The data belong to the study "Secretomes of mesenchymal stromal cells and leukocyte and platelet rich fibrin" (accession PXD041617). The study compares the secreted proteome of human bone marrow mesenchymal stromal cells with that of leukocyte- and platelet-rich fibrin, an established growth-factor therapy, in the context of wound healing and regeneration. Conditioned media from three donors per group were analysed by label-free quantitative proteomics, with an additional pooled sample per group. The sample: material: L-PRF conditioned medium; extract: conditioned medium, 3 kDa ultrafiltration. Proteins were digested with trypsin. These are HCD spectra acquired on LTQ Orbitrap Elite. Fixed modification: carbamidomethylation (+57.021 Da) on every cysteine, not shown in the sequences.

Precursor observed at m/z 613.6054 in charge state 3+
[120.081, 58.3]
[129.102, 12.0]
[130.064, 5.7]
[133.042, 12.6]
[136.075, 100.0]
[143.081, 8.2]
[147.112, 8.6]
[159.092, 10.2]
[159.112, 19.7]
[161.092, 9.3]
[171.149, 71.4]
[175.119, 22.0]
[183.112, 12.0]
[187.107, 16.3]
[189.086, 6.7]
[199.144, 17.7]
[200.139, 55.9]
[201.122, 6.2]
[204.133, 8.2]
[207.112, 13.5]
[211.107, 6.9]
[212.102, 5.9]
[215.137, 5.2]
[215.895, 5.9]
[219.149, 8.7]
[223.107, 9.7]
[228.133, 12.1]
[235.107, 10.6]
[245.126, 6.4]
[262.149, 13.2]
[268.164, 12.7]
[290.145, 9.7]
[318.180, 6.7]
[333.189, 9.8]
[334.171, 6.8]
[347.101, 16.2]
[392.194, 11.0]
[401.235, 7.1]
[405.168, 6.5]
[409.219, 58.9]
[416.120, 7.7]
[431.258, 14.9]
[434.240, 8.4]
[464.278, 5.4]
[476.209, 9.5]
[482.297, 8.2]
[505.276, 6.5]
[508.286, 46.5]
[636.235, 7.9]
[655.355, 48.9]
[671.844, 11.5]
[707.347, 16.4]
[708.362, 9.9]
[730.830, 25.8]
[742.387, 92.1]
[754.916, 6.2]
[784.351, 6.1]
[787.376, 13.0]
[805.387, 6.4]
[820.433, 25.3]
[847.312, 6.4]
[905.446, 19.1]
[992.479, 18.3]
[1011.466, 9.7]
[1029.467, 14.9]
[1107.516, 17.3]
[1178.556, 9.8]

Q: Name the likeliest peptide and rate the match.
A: NLDGTCADSYSFVFSR - 99%

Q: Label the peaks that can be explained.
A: 120.081 imm F, 133.042 imm C(cam), 136.075 imm Y, 175.119 y1, 200.139 a2, 207.112 SF-CO internal, 211.107 b2-NH3, 228.133 b2, 235.107 SF internal, 245.126 y2-NH3, 262.149 y2, 347.101 CAD internal, 392.194 y3-NH3, 409.219 y3, 508.286 y4, 655.355 y5, 742.387 y6, 905.446 y7, 992.479 y8, 1107.516 y9, 1178.556 y10

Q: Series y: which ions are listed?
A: y1, y2, y3, y4, y5, y6, y7, y8, y9 and y10.

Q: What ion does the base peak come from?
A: Peak at m/z 136.075, assigned imm Y: the immonium ion of tyrosine.

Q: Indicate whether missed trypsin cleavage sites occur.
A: No site was missed.